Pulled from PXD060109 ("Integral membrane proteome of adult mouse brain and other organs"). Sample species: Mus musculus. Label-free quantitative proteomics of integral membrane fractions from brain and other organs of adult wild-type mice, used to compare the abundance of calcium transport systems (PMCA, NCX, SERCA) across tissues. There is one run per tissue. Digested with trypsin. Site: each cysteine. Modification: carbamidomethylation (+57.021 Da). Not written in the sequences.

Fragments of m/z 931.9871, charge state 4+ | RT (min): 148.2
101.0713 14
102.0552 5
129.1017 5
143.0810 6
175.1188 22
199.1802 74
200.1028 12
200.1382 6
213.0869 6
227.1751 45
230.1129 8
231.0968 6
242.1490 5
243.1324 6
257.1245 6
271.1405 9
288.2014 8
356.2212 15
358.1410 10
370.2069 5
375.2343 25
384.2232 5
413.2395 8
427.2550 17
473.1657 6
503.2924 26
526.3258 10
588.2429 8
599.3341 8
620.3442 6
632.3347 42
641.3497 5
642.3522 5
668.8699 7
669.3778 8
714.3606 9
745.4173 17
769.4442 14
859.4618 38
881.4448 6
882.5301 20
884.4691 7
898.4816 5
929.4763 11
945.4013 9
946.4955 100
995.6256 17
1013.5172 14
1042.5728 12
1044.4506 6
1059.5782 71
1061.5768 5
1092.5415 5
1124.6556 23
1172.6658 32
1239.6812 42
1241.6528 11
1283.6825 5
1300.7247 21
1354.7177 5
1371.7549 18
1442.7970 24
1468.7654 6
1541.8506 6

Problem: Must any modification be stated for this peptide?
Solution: No, none to report.

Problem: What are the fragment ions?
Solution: Imm-Q = 101.0713, Imm-E = 102.0552, int. AA = 143.0810, y(1) = 175.1188, a(2) = 199.1802, int. AQ = 200.1028, int. DP = 213.0869, b(2) = 227.1751, int. TQ = 230.1129, int. ET = 231.0968, int. QL = 242.1490, int. IE = 243.1324, int. QQ = 257.1245, int. AAQ = 271.1405, y(2) = 288.2014, b(3) = 356.2212, int. PME = 358.1410, int. QVAA = 370.2069, y(3) = 375.2343, int. AAQL = 384.2232, int. IEAV = 413.2395, b(4) = 427.2550, int. EDPM = 473.1657, y(4) = 503.2924, b(5) = 526.3258, b(11)++ = 620.3442, y(5) = 632.3347, b(6) = 641.3497, y(11)-NH3++ = 642.3522, b(12)++ = 668.8699, b(12)++ isotope = 669.3778, y(6) = 745.4173, b(7) = 769.4442, y(7) = 859.4618, b(8) = 882.5301, y(8)-NH3 = 929.4763, y(8) = 946.4955, y(9) = 1059.5782, b(19)++ = 1092.5415, b(10) = 1124.6556, y(10) = 1172.6658, b(11) = 1239.6812, y(11)-NH3 = 1283.6825, y(11) = 1300.7247, y(12) = 1371.7549, y(13) = 1442.7970, y(14) = 1541.8506

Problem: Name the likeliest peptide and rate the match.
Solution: LIEAVDKLLEDPMETETQQVAAQLLSNLEQSLR (confident, 99%)